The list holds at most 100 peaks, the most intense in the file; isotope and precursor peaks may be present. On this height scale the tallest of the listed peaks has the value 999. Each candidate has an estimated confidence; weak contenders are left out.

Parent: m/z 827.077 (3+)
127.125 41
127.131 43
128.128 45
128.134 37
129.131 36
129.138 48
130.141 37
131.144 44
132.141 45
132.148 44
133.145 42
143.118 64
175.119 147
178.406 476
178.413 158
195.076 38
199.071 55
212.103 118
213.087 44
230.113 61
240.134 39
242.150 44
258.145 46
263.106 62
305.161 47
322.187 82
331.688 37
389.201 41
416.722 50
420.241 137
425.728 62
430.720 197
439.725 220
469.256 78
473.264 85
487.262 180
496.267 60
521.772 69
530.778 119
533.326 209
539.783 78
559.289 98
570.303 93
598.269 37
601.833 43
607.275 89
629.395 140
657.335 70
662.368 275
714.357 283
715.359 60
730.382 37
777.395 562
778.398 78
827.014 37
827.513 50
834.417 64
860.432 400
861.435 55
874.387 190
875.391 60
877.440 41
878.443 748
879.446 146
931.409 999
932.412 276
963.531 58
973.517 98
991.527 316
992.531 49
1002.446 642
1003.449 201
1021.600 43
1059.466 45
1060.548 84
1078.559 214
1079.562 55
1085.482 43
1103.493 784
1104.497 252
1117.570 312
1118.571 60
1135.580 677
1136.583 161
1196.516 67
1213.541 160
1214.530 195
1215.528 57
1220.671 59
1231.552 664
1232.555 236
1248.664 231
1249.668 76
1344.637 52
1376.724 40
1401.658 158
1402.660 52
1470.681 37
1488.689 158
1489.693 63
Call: [+304.2071]-DIEDTLSGIQTAGC[+57.0215]GSTFFR
How sure: secure
Monoisotopic mass: 2478.2021 Da
Bond coverage: 19 of 19
From protein: Calcium uptake protein 2, mitochondrial (MICU2, Q8IYU8)
Observed mass: 2478.209 Da
Residues the ladder does not order: none
Assigned peaks:
* 931.41 = y_8
* 1103.49 = y_10
* 878.44 = b_5
* 1135.58 = b_8
* 1231.55 = y_11
* 1002.45 = y_9
* 777.40 = b_4
* 860.43 = b_5-H2O
* 991.53 = b_6
* 1117.57 = b_8-H2O
* 714.36 = y_6
* 932.41 = y_8+i
* 662.37 = b_3
* 1104.50 = y_10+i
* 1232.56 = y_11+i
* 1248.66 = b_9
* 1078.56 = b_7
* 533.33 = b_2
* 1003.45 = y_9+i
* 1214.53 = y_11-NH3
* 874.39 = y_7
* 1136.58 = b_8+i
* 1213.54 = y_11-H2O
* 1401.66 = y_13
* 1488.69 = y_14
* 175.12 = y_1
* 879.45 = b_5+i
* 420.24 = b_1
* 212.10 = internal QT-H2O
* 973.52 = b_6-H2O
* 570.30 = y_4
* 607.28 = y_11-H2O^2
* 1060.55 = b_7-H2O
* 322.19 = y_2
* 778.40 = b_4+i
* 469.26 = y_3
* 1249.67 = b_9+i
* 657.34 = y_5
* 1489.69 = y_14+i
* 230.11 = internal QT
* 715.36 = y_6+i
* 875.39 = y_7+i
* 1118.57 = b_8-H2O+i
* 1220.67 = a_9
* 963.53 = a_6
* 1215.53 = y_11-NH3+i
* 861.44 = b_5-H2O+i
* 1079.56 = b_7+i
* 1344.64 = y_12
* 1402.66 = y_13+i
* 992.53 = b_6+i
* 129.14 = reporter ion
* 305.16 = y_2-NH3
* 258.15 = internal LSG
* 132.14 = reporter ion
* 128.13 = reporter ion
* 242.15 = internal IQ
* 131.14 = reporter ion
* 132.15 = reporter ion
* 127.13 = reporter ion
* 1085.48 = y_10-H2O
* 133.15 = reporter ion
* 127.13 = reporter ion
* 1376.72 = b_10
* 240.13 = internal LSG-H2O
* 1470.68 = y_14-H2O
* 128.13 = reporter ion
* 130.14 = reporter ion
* 129.13 = reporter ion

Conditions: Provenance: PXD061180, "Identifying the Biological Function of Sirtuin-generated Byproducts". Sample from Homo sapiens. Experimental condition: strain: HCT116; material: cell lysate; extract: soluble fraction after 48-58 °C heat gradient; multiplexed treatments: water control, O-acetyl-ADP-ribose, ADP-ribose, nicotinamide, NAD, AMP (1 mM each). Proteolytic enzyme: trypsin. Data were collected with HCD fragmentation on Orbitrap Fusion Lumos.